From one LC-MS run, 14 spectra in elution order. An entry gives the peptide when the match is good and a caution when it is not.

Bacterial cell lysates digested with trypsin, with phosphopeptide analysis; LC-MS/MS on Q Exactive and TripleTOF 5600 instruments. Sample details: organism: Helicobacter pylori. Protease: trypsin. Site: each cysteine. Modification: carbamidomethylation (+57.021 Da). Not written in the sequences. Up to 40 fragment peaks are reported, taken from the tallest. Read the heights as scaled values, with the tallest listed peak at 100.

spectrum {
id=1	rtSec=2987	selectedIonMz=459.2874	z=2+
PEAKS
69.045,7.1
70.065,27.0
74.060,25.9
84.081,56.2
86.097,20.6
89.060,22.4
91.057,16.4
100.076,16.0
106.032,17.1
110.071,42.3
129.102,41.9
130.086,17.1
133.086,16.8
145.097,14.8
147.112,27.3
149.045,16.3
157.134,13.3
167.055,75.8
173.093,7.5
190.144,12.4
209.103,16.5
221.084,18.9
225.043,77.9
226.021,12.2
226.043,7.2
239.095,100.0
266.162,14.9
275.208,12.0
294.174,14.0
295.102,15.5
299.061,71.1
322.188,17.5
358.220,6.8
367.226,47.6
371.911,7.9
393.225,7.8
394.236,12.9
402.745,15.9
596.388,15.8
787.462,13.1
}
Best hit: LAHALHKK (95%)
Modifications: none
Explained intensity: 36%
Observed mass: 916.560 Da
Order not fixed by the main ion series: L5-H6
Ion assignments: immonium K-NH3 (84.08) | immonium L/I (86.10) | immonium H (110.07) | y1-H2O+ (129.10) | y1-NH3+ (130.09) | y1+ (147.11) | a2+ (157.13) | y2+ (275.21) | b3+ (322.19) | y6++ (367.23) | b4+ (393.23) | y7-NH3++ (394.24) | y7++ (402.75) | y5+ (596.39) | y7-NH3+ (787.46)

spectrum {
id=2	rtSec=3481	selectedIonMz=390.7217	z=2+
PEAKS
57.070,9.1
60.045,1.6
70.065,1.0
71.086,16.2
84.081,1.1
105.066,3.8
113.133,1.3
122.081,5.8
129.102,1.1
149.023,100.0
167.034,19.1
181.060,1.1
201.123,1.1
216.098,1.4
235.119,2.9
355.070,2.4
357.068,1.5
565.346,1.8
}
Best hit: no confident match
Observed mass: 779.429 Da

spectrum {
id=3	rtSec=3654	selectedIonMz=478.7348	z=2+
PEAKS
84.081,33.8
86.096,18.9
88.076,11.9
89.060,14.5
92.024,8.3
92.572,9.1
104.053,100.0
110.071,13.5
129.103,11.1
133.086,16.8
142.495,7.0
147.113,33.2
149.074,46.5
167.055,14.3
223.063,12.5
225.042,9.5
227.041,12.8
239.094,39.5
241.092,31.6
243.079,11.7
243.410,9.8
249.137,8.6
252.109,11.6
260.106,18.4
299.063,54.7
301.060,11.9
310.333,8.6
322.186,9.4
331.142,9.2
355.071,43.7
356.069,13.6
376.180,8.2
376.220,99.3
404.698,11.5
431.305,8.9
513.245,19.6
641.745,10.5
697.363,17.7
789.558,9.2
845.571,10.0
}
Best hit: MQAIHNDK (70%) or anything else (30%)
Observed mass: 955.455 Da
Ion assignments: immonium K-NH3 (84.08) | immonium L/I (86.10) | immonium M (104.05) | immonium H (110.07) | y1-H2O+ (129.10) | y1+ (147.11) | b2-NH3+ (243.08) | b2+ (260.11) | int. AIH (322.19) | b3+ (331.14) | y3+ (376.18) | y7-NH3++ (404.70) | y4+ (513.25) | y6+ (697.36)

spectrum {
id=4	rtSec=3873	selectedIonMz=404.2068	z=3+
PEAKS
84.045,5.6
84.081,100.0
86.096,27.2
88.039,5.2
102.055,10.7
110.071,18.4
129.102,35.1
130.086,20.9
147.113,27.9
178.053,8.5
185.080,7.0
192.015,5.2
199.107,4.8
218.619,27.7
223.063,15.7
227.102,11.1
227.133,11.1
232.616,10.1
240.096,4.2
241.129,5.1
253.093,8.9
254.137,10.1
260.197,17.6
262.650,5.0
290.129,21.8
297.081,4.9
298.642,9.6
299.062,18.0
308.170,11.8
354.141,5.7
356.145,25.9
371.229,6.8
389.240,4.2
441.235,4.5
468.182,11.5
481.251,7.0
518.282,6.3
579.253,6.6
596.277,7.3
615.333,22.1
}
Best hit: (+42.01)-M(+15.99)FELDKELK (60%) or ENGYTKEELK (10%) or anything else (30%)
The fragments do not clearly separate these candidates.
Observed mass: 1209.599 Da
Ion assignments under the best match: immonium E-H2O (84.05) | immonium K-NH3 (84.08) | immonium L/I (86.10) | immonium D (88.04) | immonium E (102.06) | y1-H2O+ (129.10) | y1-NH3+ (130.09) | y1+ (147.11) | y2+ (260.20) | y5-NH3++ (308.17) | y3-H2O+ (371.23) | y3+ (389.24) | b4+ (579.25) | y5-NH3+ (615.33)

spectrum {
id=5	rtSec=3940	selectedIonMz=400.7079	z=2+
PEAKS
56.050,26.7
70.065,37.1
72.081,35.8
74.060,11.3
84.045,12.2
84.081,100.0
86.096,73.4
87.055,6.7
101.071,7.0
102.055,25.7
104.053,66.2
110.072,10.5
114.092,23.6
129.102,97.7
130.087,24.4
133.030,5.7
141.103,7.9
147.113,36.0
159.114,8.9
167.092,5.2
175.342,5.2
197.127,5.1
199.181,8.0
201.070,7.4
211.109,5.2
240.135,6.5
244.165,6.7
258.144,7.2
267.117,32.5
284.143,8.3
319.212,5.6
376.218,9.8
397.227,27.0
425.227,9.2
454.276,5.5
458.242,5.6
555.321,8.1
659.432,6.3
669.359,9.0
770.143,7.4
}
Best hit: no peptide assigned
Observed mass: 799.401 Da

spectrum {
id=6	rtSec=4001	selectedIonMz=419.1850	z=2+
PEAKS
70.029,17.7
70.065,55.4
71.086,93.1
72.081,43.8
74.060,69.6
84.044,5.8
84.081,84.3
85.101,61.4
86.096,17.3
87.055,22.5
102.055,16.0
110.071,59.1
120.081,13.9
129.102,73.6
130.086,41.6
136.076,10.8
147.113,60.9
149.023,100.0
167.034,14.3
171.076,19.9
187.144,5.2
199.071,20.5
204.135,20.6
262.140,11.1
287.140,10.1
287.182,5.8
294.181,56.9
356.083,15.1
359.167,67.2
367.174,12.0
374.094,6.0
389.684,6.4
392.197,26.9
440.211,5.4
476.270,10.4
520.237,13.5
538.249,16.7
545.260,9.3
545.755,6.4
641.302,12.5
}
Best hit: (-17.03)-QDTESFK (30%) or anything else (70%)
Observed mass: 836.355 Da
Ion assignments: immonium T (74.06) | a1+ (84.04) | immonium K-NH3 (84.08) | immonium E (102.06) | immonium F (120.08) | y1-H2O+ (129.10) | y1-NH3+ (130.09) | y1+ (147.11) | a2+ (199.07) | y2+ (294.18)

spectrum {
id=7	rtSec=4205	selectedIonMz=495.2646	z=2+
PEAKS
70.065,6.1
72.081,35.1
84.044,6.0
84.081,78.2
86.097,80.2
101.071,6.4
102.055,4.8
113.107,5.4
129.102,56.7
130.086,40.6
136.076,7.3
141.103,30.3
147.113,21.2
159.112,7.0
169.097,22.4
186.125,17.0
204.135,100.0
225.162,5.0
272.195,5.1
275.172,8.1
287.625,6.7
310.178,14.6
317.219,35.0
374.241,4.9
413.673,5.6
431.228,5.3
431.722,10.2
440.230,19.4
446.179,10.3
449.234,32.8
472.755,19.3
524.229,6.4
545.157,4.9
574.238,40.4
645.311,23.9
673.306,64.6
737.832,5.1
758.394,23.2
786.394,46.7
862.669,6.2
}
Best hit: unidentified
Observed mass: 988.515 Da

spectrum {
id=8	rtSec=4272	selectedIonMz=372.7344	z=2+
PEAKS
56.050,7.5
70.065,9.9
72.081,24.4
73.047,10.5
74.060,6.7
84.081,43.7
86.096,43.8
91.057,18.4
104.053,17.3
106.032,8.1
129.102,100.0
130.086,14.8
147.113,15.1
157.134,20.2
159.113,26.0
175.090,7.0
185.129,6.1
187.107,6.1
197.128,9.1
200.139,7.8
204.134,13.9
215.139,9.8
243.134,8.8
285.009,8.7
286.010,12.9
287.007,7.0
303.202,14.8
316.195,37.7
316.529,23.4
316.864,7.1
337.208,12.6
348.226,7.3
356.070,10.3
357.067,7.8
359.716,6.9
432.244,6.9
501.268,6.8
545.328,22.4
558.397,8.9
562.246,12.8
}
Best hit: AKLEVGK (90%)
Modifications: none
Explained intensity: 48%
Source protein: tRNA-2-methylthio-N(6)-dimethylallyladenosine synthase (miaB, P56131)
Observed mass: 743.454 Da
Order not fixed by the main ion series: A1-K2
Ion assignments: immonium V (72.08) | immonium K-NH3 (84.08) | immonium L/I (86.10) | y1-H2O+ (129.10) | y1-NH3+ (130.09) | y1+ (147.11) | y2-NH3+ (187.11) | b2+ (200.14) | y2+ (204.13) | y3+ (303.20) | y4+ (432.24) | y5+ (545.33)

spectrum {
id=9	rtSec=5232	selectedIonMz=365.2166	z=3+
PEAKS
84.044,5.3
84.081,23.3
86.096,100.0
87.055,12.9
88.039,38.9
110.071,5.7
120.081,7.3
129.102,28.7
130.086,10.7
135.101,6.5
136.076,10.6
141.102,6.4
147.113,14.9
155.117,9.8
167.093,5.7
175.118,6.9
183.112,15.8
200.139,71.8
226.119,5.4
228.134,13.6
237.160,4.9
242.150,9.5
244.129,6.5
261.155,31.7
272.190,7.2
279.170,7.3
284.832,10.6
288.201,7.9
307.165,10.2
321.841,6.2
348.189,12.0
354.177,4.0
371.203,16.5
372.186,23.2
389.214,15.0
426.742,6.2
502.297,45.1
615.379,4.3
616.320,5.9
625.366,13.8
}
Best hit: (+42.01)-HTVVIINQK (30%) or (+42.01)-HTVVIIQNK (30%) or anything else (40%)
The peaks leave doubt about the order of one residue pair.
Observed mass: 1092.628 Da
Ion assignments under the best match: immonium Q-NH3 (84.04) | immonium K-NH3 (84.08) | immonium L/I (86.10) | immonium N (87.06) | immonium H (110.07) | y1-H2O+ (129.10) | y1-NH3+ (130.09) | y1+ (147.11) | y3-H2O+ (371.20) | y3-NH3+ (372.19) | y3+ (389.21) | y4+ (502.30) | y5+ (615.38)

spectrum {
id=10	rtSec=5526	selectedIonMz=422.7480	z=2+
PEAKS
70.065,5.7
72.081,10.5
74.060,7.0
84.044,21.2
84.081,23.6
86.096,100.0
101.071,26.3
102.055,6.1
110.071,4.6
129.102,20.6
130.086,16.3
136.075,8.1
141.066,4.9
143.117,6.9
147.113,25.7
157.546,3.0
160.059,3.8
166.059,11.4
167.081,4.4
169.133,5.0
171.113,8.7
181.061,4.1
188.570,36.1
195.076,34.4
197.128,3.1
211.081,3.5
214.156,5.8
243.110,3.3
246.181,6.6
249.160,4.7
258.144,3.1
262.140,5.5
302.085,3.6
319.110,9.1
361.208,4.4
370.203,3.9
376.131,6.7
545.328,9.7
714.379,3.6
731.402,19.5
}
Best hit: LGQNSVVK (70%) or anything else (30%)
Observed mass: 843.481 Da
Ion assignments: immonium V (72.08) | immonium Q-NH3 (84.04) | immonium K-NH3 (84.08) | immonium L/I (86.10) | immonium Q (101.07) | y1-H2O+ (129.10) | y1-NH3+ (130.09) | a2+ (143.12) | y1+ (147.11) | b2+ (171.11) | int. QN (243.11) | y2+ (246.18) | y7-NH3+ (714.38) | y7+ (731.40)

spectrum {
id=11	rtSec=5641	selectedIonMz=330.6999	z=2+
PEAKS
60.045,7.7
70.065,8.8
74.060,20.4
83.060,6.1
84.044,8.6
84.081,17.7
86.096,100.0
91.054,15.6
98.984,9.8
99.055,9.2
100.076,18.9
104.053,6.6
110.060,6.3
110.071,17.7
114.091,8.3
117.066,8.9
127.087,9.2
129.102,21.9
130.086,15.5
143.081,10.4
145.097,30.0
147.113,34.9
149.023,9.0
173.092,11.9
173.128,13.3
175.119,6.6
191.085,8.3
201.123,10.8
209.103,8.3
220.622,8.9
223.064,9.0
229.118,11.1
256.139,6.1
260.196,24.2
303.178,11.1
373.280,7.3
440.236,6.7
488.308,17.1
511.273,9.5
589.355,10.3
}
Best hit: not identified
Observed mass: 659.385 Da

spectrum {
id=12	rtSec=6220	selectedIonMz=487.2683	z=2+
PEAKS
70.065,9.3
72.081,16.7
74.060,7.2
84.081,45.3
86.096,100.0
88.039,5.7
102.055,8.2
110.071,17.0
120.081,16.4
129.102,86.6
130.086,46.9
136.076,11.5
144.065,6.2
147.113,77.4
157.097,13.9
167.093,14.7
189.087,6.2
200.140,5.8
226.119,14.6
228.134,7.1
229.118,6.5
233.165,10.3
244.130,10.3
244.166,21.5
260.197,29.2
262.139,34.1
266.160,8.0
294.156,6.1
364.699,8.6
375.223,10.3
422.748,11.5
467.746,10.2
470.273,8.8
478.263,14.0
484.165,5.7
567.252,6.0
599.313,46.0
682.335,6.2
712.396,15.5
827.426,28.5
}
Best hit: ERAIEIDK (85%) or anything else (15%)
Modifications: none
Explained intensity: 68%
Source protein: DUF814 domain-containing protein (C2842_07235, A0AAC8N2F3)
Observed mass: 972.522 Da
Order not fixed by the main ion series: R2-I4
Ion assignments: immonium K-NH3 (84.08) | immonium L/I (86.10) | immonium D (88.04) | a1+ (102.06) | y1-H2O+ (129.10) | y1-NH3+ (130.09) | y1+ (147.11) | int. ID (229.12) | y2-H2O+ (244.13) | y2+ (262.14) | y3+ (375.22) | y7++ (422.75) | b4+ (470.27) | p-H2O++ (478.26) | b5+ (599.31) | b6+ (712.40) | b7+ (827.43)

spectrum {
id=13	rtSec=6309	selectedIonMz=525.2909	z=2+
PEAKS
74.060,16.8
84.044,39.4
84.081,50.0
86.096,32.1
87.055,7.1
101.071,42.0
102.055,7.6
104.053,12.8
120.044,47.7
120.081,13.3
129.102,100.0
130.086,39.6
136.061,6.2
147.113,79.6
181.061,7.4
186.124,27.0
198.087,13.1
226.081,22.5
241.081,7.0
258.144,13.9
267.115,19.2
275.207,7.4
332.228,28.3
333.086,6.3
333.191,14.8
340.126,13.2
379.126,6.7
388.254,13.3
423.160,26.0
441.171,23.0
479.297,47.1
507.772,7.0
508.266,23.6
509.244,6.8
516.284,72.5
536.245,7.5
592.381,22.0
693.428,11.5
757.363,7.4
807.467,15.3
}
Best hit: QNNTLFGKK (99%)
Modifications: none
Explained intensity: 76%
Observed mass: 1048.567 Da
Order not fixed by the main ion series: Q1-N2
Ion assignments: immonium T (74.06) | immonium Q-NH3 (84.04) | immonium K-NH3 (84.08) | immonium L/I (86.10) | immonium N (87.06) | a1+ (101.07) | immonium F (120.08) | y1-H2O+ (129.10) | y1-NH3+ (130.09) | y1+ (147.11) | int. GK (186.12) | b2-NH3+ (226.08) | y2+ (275.21) | y3+ (332.23) | int. FGK (333.19) | b3-NH3+ (340.13) | b4-NH3+ (441.17) | y4+ (479.30) | p-H2O++ (516.28) | y5+ (592.38) | y6+ (693.43) | b7-H2O+ (757.36) | y7+ (807.47)

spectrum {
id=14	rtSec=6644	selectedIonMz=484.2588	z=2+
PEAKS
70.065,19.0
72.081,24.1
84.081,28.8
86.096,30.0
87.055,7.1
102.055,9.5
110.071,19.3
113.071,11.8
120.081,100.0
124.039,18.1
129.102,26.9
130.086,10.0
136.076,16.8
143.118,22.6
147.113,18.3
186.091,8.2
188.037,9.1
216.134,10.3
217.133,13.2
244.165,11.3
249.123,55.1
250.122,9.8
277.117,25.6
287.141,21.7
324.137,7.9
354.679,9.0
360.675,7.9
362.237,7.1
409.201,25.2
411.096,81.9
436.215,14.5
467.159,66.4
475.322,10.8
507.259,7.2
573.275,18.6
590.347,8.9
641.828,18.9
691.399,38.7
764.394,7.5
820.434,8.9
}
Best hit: FETDLSKK (98%)
Modifications: none
Explained intensity: 44%
Source protein: Inosine-5'-monophosphate dehydrogenase (guaB, P56088)
Observed mass: 966.503 Da
Order not fixed by the main ion series: S6-K7
Ion assignments: immonium K-NH3 (84.08) | immonium L/I (86.10) | immonium E (102.06) | immonium F (120.08) | y1-H2O+ (129.10) | y1-NH3+ (130.09) | y1+ (147.11) | a2+ (249.12) | b2+ (277.12) | y3+ (362.24) | y4+ (475.32) | y5+ (590.35) | y6+ (691.40) | y7+ (820.43)